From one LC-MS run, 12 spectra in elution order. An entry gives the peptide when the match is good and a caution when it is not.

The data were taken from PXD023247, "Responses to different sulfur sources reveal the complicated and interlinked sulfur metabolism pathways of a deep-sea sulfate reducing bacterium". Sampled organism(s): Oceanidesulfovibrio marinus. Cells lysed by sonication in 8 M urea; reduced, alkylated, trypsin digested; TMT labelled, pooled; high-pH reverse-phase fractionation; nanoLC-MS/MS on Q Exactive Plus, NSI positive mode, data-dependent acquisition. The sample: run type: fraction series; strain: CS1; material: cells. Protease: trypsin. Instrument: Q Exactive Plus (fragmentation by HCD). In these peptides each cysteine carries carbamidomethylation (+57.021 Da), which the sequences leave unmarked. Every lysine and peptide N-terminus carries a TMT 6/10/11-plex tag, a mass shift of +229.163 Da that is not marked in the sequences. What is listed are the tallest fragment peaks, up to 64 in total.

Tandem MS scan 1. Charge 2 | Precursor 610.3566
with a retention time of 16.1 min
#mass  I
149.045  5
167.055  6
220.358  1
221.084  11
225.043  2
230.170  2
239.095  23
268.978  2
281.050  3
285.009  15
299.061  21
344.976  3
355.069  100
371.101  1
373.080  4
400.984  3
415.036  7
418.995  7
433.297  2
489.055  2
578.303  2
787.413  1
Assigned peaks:
433.297 y2
230.170 intact tag
787.413 b7
Leading candidate: SGIGGADGK (confidence 0.60)

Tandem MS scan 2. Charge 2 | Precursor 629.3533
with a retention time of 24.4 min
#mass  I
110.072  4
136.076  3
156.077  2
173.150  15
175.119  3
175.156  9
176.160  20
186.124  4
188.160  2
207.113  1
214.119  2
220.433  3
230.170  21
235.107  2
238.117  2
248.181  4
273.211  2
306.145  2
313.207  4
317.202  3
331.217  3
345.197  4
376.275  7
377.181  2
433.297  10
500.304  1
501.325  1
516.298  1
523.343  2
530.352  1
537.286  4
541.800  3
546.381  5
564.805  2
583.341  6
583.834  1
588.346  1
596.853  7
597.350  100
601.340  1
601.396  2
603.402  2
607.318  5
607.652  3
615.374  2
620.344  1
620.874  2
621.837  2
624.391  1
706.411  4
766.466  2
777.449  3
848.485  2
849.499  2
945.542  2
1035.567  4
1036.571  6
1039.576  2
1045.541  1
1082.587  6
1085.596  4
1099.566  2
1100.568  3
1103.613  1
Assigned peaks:
597.350 prec-CH4SO^2+
230.170 intact tag
433.297 y2
376.275 y1
546.381 y3
345.197 b1
317.202 a1
136.076 Y immonium
849.499 y6-CH4SO
603.402 y4
766.466 y5
620.344 prec-H2O^2+
Leading candidate: DM[Oxidation]YGLGK (confidence 0.90)
Mass error: +6.3 ppm

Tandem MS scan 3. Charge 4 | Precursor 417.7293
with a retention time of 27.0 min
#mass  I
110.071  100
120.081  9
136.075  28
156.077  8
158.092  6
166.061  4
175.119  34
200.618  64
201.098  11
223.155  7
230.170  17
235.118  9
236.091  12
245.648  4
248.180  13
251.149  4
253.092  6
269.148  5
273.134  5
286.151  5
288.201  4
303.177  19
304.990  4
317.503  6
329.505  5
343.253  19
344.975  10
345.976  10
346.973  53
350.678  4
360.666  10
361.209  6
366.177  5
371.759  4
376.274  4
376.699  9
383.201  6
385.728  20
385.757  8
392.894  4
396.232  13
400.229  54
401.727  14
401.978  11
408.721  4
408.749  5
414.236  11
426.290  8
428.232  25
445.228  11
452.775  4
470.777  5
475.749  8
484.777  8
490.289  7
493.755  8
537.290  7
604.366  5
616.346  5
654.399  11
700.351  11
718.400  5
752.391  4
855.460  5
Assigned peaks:
110.071 H immonium
200.618 y3^2+
400.229 y3
175.119 y1
136.075 Y immonium
428.232 b5^2+
343.253 b1
303.177 y2
230.170 intact tag
401.727 prec-CH4SO^4+
654.399 b4-CH4SO
700.351 y5
401.978 prec-CH4SO^4+ isotope
235.118 internal-HP
484.777 b6^2+
475.749 y7^2+
426.290 b2-CH4SO
490.289 b2
537.290 y4
223.155 internal-HI-CO
317.503 y7^3+
158.092 y1-NH3
253.092 internal-DH
383.201 y3-NH3
718.400 b4
366.177 internal-LDH
269.148 y4^2+
855.460 b5
286.151 y2-NH3
251.149 internal-HI
350.678 y5^2+
Leading candidate: LM[Oxidation]LDHIYHPQR (confidence 0.99)
Mass error: +3.9 ppm

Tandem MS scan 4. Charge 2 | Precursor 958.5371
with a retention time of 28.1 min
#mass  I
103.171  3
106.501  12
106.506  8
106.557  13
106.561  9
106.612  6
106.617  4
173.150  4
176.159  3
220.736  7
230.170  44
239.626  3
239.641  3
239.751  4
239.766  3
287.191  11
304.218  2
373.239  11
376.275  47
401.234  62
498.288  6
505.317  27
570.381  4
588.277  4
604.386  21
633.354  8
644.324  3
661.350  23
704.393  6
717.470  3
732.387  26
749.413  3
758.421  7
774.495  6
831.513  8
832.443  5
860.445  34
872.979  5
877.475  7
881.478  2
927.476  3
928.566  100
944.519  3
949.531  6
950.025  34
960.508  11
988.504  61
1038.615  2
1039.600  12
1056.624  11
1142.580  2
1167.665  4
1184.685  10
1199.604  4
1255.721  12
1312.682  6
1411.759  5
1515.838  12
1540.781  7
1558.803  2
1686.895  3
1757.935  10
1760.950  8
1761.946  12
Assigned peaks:
928.566 y7
401.234 b2
988.504 b7
376.275 y1
230.170 intact tag
860.445 b6
950.025 prec-NH3^2+
505.317 y2
732.387 b5
661.350 b4
604.386 y3
1039.600 y8-NH3
1255.721 y10
1515.838 y12
373.239 a2
1056.624 y8
960.508 a7
287.191 b1
1184.685 y9
633.354 a4
831.513 y6
1540.781 b13
758.421 y12^2+
1312.682 b11
704.393 a5
949.531 prec-H2O^2+
774.495 y5
498.288 b3
1411.759 b12
1167.665 y9-NH3
1199.604 b10
588.277 internal-PYAQQ
749.413 y12-H2O^2+
717.470 y4
644.324 b4-NH3
1038.615 y8-H2O
1142.580 b9
Leading candidate: GNPYAQQPGGIVEK (confidence 0.99)
Mass error: +1.4 ppm

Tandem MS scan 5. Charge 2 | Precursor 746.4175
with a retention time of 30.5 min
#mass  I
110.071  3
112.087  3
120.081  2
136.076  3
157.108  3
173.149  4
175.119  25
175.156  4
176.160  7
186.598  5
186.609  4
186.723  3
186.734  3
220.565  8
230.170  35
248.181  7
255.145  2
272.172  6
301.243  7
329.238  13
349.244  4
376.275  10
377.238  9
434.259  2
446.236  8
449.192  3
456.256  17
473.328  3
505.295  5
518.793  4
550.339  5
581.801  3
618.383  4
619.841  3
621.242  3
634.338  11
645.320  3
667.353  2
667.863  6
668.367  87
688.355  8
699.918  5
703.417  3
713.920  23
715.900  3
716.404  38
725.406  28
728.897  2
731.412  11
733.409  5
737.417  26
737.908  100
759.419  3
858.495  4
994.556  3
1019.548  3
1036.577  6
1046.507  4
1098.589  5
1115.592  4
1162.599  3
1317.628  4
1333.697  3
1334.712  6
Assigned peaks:
737.908 prec-NH3^2+
230.170 intact tag
737.417 prec-H2O^2+
175.119 y1
456.256 y4
634.338 b4
377.238 b1
1036.577 b7
272.172 y2
505.295 b3
733.409 b5
349.244 a1
858.495 y7
1115.592 y10
518.793 b7^2+
157.108 y1-H2O
112.087 R-NH3 immonium
759.419 y6
1019.548 b7-NH3
255.145 y2-NH3
434.259 b2
120.081 F immonium
Leading candidate: FGAEVFRPSPR (confidence 0.99)
Mass error: +0.5 ppm

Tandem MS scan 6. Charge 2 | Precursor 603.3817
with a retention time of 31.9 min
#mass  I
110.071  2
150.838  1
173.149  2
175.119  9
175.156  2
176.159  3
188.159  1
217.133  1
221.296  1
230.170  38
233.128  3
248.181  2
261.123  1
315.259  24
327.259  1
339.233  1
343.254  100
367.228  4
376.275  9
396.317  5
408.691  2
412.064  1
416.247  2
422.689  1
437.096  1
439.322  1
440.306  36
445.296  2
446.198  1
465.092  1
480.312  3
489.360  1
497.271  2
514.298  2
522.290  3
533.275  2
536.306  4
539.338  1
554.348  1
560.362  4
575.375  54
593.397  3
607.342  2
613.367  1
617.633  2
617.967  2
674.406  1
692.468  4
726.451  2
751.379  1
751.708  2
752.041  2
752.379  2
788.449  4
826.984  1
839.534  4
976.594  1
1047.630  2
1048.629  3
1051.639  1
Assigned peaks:
230.170 intact tag
175.119 y1
692.468 b4
367.228 b1
839.534 y7
593.397 b3
480.312 b2
726.451 y6
110.071 H immonium
497.271 y4-NH3
514.298 y4
339.233 a1
613.367 y5
Leading candidate: HLLVPLER (confidence 0.90)
Mass error: -0.5 ppm

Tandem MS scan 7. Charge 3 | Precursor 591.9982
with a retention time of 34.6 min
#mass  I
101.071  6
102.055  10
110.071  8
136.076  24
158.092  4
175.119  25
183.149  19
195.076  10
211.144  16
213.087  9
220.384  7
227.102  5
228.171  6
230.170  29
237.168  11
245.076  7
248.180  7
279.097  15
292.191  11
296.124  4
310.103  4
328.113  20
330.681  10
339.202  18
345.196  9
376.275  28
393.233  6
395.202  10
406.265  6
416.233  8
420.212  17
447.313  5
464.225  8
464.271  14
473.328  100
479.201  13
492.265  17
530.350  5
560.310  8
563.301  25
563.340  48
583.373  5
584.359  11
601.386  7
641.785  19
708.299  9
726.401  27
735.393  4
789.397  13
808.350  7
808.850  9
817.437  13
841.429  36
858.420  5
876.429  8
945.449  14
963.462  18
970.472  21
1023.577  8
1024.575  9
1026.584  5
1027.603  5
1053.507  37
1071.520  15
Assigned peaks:
473.328 y2
230.170 intact tag
376.275 y1
563.301 b3
339.202 internal-PLQ
963.462 b7
945.449 b7-H2O
789.397 b5
584.359 y3-NH3
237.168 y2^2+
102.055 E immonium
416.233 b2
876.429 b6
601.386 y3
101.071 Q immonium
406.265 y5^2+
583.373 y3-H2O
858.420 b6-H2O
735.393 y11-H2O^2+
Leading candidate: GEFPESSPLQPK (confidence 0.99)
Mass error: +0.7 ppm

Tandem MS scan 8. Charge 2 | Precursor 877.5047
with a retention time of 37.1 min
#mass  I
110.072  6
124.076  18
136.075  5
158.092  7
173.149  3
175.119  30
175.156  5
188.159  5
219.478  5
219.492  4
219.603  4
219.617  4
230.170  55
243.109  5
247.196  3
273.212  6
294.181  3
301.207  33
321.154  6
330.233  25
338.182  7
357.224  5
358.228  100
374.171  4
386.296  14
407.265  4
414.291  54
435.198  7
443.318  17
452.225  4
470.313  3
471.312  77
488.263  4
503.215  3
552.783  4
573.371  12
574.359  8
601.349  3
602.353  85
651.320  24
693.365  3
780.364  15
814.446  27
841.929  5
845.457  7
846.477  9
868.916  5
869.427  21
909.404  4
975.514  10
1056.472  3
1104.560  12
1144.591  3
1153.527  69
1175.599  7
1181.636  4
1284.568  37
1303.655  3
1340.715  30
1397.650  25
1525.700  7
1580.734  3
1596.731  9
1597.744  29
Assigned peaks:
230.170 intact tag
414.291 b2
301.207 b1
175.119 y1
1340.715 y12
386.296 a2
573.371 y5
158.092 y1-NH3
273.212 a1
1181.636 b9
1144.591 y10
Leading candidate: AIPVVNENDTVVVR (confidence 0.90)
Mass error: +0.7 ppm

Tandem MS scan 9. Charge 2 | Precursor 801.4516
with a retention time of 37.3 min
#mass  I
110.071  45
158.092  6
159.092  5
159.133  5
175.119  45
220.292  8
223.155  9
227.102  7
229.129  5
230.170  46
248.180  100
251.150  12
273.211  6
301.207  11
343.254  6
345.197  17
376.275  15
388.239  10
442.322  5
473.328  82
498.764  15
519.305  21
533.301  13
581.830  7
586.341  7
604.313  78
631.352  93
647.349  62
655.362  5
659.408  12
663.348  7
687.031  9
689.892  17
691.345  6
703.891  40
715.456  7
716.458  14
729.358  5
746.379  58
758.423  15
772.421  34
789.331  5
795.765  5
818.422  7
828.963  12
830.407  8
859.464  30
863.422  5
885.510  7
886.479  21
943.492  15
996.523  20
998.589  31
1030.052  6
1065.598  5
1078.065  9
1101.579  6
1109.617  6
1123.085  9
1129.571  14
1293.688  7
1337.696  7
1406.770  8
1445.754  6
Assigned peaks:
473.328 y2
604.313 b4
230.170 intact tag
998.589 y6
943.492 b7
376.275 y1
1129.571 b8
659.408 y3
301.207 b1
388.239 b2
830.407 b6
1101.579 a8
273.211 a1
159.092 W immonium
Leading candidate: ASTDPELWPK (confidence 0.99)
Mass error: +1.2 ppm

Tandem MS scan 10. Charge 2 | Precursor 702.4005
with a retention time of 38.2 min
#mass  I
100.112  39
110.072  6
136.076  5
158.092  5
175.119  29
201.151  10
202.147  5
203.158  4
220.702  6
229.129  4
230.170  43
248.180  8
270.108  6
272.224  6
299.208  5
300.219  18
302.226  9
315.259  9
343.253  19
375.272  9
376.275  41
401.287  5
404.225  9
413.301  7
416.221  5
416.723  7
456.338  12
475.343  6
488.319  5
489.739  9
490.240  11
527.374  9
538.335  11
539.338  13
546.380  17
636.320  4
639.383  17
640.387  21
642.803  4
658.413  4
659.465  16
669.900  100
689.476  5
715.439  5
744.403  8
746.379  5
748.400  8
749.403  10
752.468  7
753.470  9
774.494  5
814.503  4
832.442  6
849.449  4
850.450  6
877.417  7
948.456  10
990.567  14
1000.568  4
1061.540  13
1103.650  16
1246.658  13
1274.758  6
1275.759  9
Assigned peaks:
230.170 intact tag
175.119 y1
343.253 b1
1061.540 y11
456.338 b2
948.456 y10
527.374 b3
404.225 y4
315.259 a1
877.417 y9
715.439 b5
746.379 y8
158.092 y1-NH3
658.413 b4
229.129 y2-NH3
1000.568 b8
814.503 b6
Leading candidate: LLAMGVGESAAR (confidence 0.99)
Mass error: +4.2 ppm
Probable co-eluting peptide: YADGLTM[Oxidation]ADTAITYK, charge 3, m/z 703.37; its peaks: y1 376.275, y2 539.338, b4 636.320, y3 640.387, b5 749.403, y4 753.470, b6 850.450

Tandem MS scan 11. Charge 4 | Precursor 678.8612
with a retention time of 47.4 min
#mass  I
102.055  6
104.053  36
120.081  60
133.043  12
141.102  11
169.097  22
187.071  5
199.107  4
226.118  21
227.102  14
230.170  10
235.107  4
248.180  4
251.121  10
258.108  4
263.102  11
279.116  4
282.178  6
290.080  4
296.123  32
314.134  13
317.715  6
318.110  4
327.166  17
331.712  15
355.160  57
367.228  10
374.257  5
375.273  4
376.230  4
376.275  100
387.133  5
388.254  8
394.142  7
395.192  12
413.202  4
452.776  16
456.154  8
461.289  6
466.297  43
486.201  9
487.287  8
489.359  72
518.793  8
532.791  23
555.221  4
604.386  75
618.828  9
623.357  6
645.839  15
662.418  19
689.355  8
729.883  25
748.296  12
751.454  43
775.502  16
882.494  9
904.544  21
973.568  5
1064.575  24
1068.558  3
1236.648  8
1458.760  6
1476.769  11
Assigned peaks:
376.275 y1
604.386 y3
489.359 y2
120.081 F immonium
355.160 internal-PAGE
466.297 b2
751.454 y4
104.053 M immonium
296.123 internal-PES-H2O
729.883 b11-H2O^2+
1064.575 b7
532.791 b7^2+
169.097 internal-PA
226.118 internal-PAG
904.544 b6
662.418 b4
775.502 b5
452.776 b6^2+
645.839 b9^2+
331.712 b4^2+
227.102 internal-PE
314.134 internal-PES
133.043 C(cam) immonium
263.102 internal-FD
141.102 internal-PA-CO
1476.769 b11
251.121 internal-MF-CO
230.170 intact tag
367.228 b1
486.201 internal-PAGEM
618.828 y9^2+
882.494 y5
689.355 b10^2+
388.254 b5^2+
1236.648 y9
394.142 internal-MFD
282.178 b3^2+
102.055 E immonium
1458.760 b11-H2O
187.071 internal-GE
387.133 internal-ECP
290.080 internal-EC
258.108 internal-AGE
199.107 internal-PE-CO
318.110 internal-GEM
376.230 y4^2+
235.107 internal-FD-CO
279.116 internal-MF
413.202 internal-PESV
1068.558 y7
Leading candidate: HVPVIECPESVPAGEMFDIK (confidence 0.99)
Mass error: +3.3 ppm

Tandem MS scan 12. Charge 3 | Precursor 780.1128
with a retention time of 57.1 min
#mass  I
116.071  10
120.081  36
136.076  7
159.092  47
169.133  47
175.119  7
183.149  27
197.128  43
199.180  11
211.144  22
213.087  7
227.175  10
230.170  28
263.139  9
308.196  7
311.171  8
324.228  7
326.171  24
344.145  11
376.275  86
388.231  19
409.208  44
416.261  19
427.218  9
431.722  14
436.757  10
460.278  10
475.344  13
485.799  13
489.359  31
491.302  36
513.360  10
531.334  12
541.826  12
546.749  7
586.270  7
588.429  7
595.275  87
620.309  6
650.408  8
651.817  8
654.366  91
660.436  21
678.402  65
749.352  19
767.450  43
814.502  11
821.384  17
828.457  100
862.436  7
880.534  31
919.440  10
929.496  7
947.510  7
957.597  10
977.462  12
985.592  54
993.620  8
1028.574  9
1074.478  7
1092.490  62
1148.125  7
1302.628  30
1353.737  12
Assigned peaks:
828.457 y8
678.402 b4
985.592 b7
120.081 F immonium
230.170 intact tag
326.171 internal-PVE
416.261 y4
531.334 b3
1353.737 y13
957.597 a7
1028.574 y10
427.218 internal-PVET
650.408 a4
308.196 internal-PPL
175.119 y1
Leading candidate: LTSFPPLPVETVPLSDALGR (confidence 0.90)
Mass error: +0.8 ppm